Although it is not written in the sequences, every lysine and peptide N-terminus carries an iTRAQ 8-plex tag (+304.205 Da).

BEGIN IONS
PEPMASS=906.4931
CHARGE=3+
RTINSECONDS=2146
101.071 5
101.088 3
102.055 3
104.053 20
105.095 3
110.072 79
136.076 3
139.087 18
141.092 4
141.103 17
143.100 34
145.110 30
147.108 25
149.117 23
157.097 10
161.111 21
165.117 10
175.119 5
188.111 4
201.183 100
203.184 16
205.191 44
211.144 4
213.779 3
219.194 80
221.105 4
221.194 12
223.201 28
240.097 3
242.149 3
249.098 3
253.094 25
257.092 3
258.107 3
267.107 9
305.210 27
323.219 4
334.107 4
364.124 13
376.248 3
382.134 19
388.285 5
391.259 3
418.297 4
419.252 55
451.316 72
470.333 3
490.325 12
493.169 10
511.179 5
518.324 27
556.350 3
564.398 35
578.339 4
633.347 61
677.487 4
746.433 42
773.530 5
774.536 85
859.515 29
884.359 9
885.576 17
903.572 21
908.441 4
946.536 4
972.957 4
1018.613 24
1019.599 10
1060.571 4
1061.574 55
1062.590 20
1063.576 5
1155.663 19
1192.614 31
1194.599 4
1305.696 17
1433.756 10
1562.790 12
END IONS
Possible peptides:
#1 NVDLLSDMLQEHDEPILK: very high, 99%
Modified residues: only the fixed ones | Chemical formula: C105[13C]14H197N29[15N]2O38S | Calculated monoisotopic mass: 2716.4567 Da | Mass error: +0.3 ppm | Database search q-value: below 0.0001 | Observed mass: 2716.457 Da | Order taken from the database: none
What each peak is: y(1) = 451.316; y(2) = 564.398; y(3) = 677.487; y(4) = 774.536; y(5) = 903.572; y(6) = 1018.613; y(7) = 1155.663; y(7)^2 = 578.339; b(1) = 419.252; b(2) = 518.324; b(3) = 633.347; b(4) = 746.433; b(5) = 859.515; b(6) = 946.536; b(7) = 1061.574; b(8) = 1192.614; b(9) = 1305.696; b(10) = 1433.756; b(11) = 1562.790; y(5)-H2O = 885.576; a(1) = 391.259; a(2) = 490.325; internal-PI = 211.144; internal-QE-H2O = 240.097; internal-LQ = 242.149; internal-EH-H2O = 249.098; internal-HD = 253.094; internal-QE = 258.107; internal-EH = 267.107; internal-SDM = 334.107; internal-EHD-H2O = 364.124; internal-EHD = 382.134; internal-EHDE = 511.179; Imm-Q = 101.071; Imm-E = 102.055; Imm-M = 104.053; Imm-H = 110.072; whole tag = 305.210

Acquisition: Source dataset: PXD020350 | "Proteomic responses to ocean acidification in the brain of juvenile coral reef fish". The biological source of the sample is Acanthochromis polyacanthus. The study examines how elevated CO2 (short-term, long-term developmental and inter-generational exposure) affects the brain proteome of 5-week-old juvenile spiny damselfish whose parents were either behaviourally sensitive or tolerant to elevated CO2. Pools of three brains per treatment and parental phenotype were labelled with iTRAQ 8-plex, giving two experiments (two family lines) each mixing four CO2 treatments for two parental phenotypes. The sample: material: whole brain; time: juvenile, 5 weeks old; extract: protein, tryptic peptides, SCX fractionated; mixed channels: control and elevated CO2 (short-term, long-term, inter-generational) for sensitive and tolerant parental phenotypes. Peptides were generated by digestion with trypsin. MS instrument: Q Exactive HF.